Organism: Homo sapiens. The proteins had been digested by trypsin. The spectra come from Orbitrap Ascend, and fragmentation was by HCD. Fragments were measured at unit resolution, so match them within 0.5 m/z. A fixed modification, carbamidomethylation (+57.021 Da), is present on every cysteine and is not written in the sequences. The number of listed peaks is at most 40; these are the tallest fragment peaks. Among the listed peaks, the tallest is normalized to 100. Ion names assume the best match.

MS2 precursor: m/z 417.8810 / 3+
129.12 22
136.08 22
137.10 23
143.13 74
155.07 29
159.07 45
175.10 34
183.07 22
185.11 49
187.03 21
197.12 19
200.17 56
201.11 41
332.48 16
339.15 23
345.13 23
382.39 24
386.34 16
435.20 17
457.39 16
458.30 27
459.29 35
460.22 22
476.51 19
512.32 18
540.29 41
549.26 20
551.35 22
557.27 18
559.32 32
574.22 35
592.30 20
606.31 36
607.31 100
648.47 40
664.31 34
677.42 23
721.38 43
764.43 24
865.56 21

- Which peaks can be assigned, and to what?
  185.11 -> y1 +R[Label:13C(6)15N(4)] | 540.29 -> y4 +QNL | 677.42 -> y5 +H | 339.15 -> y5²⁺ | 764.43 -> y6 +S | 865.56 -> y7 +T | 512.32 -> y9²⁺ +AS | 557.27 -> b6-H2O

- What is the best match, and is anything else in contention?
  LDASTSHQNLR[Label:13C(6)15N(4)], firm

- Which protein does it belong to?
  Fibronectin type III and SPRY domain-containing protein 1 (FSD1, Q9BTV5), residues 272 to 282.

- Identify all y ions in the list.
  y1, y4, y5, y6, y7 and y9.

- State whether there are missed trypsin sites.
  None.

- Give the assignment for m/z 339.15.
  The peak at m/z 339.15 is the ion y5²⁺, which here means the last 5 residues (HQNLR), charge 2+.